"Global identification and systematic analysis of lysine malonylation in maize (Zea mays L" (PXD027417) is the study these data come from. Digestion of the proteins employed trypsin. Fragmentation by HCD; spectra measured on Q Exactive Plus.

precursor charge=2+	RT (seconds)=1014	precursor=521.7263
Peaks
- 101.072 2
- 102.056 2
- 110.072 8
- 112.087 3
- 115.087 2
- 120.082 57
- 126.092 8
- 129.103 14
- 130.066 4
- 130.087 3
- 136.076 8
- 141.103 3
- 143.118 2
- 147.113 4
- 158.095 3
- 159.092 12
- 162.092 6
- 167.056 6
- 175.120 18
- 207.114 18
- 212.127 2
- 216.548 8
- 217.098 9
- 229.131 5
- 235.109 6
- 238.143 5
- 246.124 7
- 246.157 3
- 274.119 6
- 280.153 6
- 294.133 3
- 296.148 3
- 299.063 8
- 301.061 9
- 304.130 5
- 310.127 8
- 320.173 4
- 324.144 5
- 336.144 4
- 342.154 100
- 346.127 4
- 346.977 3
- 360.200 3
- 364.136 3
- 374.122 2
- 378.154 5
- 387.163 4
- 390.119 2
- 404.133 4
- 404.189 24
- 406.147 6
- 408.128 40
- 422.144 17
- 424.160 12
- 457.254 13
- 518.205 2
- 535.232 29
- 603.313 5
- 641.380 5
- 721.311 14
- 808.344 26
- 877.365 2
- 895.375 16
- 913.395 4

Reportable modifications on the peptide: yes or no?
No, none to report.

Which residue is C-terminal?
Arginine [R].

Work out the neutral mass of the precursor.
1041.438 Da, which is the difference m/z − 1.00728 multiplied by 2.

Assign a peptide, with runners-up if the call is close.
1. FSSWMGGDR - very strong

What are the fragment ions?
mz,ion
112.09,immonium R-NH3
120.08,immonium F
158.10,y(1)-NH3
159.09,immonium W
175.12,y(1)
207.11,a(2)
217.10,b(2)-H2O
235.11,b(2)
304.13,b(3)-H2O
387.16,y(4)-NH3
404.19,y(4)
518.21,y(5)-NH3
535.23,y(5)
721.31,y(6)
808.34,y(7)
877.37,y(8)-H2O
895.38,y(8)

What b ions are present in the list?
b2.

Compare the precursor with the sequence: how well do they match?
The deviation from the calculated m/z of 521.7242 is +4.1 ppm.

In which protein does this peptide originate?
Phosphoenolpyruvate carboxylase 2 (PEP4, P51059), residues 282 to 290 (other genes whose proteins hold it: 16).